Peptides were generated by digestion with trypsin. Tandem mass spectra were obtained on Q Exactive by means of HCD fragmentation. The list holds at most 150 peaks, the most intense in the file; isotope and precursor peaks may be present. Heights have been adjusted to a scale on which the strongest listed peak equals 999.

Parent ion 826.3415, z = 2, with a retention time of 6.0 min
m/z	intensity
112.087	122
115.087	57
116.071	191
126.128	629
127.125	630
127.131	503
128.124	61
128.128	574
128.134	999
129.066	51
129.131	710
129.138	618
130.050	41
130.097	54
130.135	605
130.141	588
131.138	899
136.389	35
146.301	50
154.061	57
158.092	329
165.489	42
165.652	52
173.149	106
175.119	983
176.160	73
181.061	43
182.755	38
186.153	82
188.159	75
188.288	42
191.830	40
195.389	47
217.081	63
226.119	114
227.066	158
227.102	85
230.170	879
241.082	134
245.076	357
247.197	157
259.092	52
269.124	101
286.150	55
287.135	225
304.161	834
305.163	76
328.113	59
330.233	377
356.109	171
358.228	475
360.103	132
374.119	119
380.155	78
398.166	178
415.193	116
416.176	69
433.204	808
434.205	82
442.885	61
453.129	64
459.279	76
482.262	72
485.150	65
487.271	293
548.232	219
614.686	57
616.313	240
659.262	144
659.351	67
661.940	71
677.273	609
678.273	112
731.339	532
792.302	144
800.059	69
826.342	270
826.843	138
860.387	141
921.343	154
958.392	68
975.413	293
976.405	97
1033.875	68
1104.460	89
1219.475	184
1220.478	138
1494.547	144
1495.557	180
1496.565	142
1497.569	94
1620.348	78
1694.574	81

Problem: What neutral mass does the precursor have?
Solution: Multiplying (m/z − 1.00728) by 2 gives a neutral mass of 1650.668 Da.

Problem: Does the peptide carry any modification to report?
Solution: Yes, this peptide has a TMT 6/10/11-plex tag on the N-terminus.

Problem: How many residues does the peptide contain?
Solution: Its length is 11 residues.

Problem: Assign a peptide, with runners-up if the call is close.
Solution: (+229.16)-QEEDEDEDEER [99%]

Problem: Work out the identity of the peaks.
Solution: 128.134 (reporter); 175.119 (y1); 131.138 (reporter); 230.170 (tag ion); 304.161 (y2); 433.204 (y3); 129.131 (reporter); 127.125 (reporter); 126.128 (reporter); 129.138 (reporter); 677.273 (y5); 130.135 (reporter); 130.141 (reporter); 128.128 (reporter); 731.339 (b4); 127.131 (reporter); 358.228 (b1); 330.233 (a1); 245.076 (internal-ED); 158.092 (y1-NH3); 975.413 (b6); 487.271 (b2); 826.342 (parent++); 616.313 (b3); 287.135 (y2-NH3); 548.232 (y4); 1219.475 (b8); 356.109 (internal-EED-H2O); 227.066 (internal-ED-H2O); 921.343 (y7); 659.262 (y5-H2O); 792.302 (y6); 860.387 (b5); 826.843 (parent++ 13C); 1220.478 (b8 13C); 241.082 (internal-EE-H2O); 360.103 (internal-DED); 112.087 (R-NH3 immonium); 374.119 (internal-EED); 415.193 (y3-H2O); 678.273 (y5 13C); 1104.460 (b7); 434.205 (y3 13C); 305.163 (y2 13C); 459.279 (a2); 416.176 (y3-NH3); 958.392 (b6-NH3); 217.081 (internal-ED-CO); 128.124 (reporter); 286.150 (y2-H2O); 259.092 (internal-EE)

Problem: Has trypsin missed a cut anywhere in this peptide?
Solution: No, none.